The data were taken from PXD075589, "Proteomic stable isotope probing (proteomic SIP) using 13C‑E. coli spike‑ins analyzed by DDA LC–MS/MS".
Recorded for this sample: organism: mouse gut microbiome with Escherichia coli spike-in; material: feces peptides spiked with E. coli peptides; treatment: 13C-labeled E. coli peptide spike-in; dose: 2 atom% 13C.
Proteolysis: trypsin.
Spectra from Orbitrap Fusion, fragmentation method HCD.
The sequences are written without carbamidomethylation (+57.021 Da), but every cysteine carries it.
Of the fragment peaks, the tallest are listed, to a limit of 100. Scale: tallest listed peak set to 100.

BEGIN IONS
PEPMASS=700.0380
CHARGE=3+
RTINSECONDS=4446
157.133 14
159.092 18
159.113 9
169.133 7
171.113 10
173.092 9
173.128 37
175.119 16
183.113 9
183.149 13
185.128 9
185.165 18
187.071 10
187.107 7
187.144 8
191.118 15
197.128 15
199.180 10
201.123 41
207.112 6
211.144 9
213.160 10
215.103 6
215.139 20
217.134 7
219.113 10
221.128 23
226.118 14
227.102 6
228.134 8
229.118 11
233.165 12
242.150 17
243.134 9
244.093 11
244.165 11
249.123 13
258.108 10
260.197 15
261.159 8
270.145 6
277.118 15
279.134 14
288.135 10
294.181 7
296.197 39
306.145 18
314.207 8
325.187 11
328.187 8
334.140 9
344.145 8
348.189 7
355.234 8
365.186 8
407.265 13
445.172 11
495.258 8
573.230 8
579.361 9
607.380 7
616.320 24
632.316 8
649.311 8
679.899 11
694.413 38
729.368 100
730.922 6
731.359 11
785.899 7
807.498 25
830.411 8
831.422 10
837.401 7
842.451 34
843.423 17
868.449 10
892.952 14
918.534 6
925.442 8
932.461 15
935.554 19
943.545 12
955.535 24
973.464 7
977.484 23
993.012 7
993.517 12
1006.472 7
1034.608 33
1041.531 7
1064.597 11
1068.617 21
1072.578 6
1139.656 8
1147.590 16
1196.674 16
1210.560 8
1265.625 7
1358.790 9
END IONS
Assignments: y3 +NSK (348.19), y4 +F (495.26), y5 +H (632.32), y6 +P (729.37), y6++ (365.19), y7 +L (842.45), y8 +L (955.54), y9 +L (1068.62), y10 +A (1139.66), y11 +G (1196.67), y14++ +MNE (785.90), y15++ +D (843.42), y16++ +V (892.95), y18++ +SI (993.01), b2 +LS (201.12), b3 +I (314.21), b2-H2O (183.11), b3-H2O (296.20), a2 (173.13), int. GAL (242.15), int. EGA (258.11), int. IVD (328.19), int. GALL (355.23), y18++ 13C (993.52)
Shortlist:
- LSIVDMNEGALLLPHFNSK 99%
PTMs: none
Intensity explained: 34%
Backbone bonds with an ion: 14 of 18
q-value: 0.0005
Cleavage: one end was not made by the enzyme
Order taken from the database: M6-E8, N17-K19